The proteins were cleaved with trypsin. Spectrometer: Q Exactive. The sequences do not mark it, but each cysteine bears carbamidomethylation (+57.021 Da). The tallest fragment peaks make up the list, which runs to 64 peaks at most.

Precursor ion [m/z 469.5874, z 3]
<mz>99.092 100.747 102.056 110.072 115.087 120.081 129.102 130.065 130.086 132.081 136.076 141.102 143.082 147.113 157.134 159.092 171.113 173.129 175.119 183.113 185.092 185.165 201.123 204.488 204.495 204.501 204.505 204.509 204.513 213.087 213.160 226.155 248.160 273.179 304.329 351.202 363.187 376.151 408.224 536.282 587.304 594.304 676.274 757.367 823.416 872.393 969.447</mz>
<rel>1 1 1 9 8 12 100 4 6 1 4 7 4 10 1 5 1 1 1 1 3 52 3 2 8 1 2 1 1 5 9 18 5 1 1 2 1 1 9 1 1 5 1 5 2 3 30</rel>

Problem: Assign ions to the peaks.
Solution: 147.113 = y1 +K | 351.202 = y3 +GF | 408.224 = y4 +G | 594.304 = y5 +W | 757.367 = y6 +Y | 872.393 = y7 +D | 969.447 = y8 +P | 213.160 = b2 +VI | 129.102 = y1-18 | 130.086 = y1-17 | 185.165 = a2 | 185.092 = internal-PD-28 | 213.087 = internal-PD | 226.155 = internal-PK | 376.151 = internal-PDY | 676.274 = internal-PDYWGG | 120.081 = imm F | 136.076 = imm Y | 159.092 = imm W

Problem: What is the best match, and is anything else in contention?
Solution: VIPKPDYWGGFK - 99%

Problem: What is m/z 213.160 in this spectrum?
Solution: For m/z 213.160, the assignment is b2: the first 2 residues (VI), charge 1+.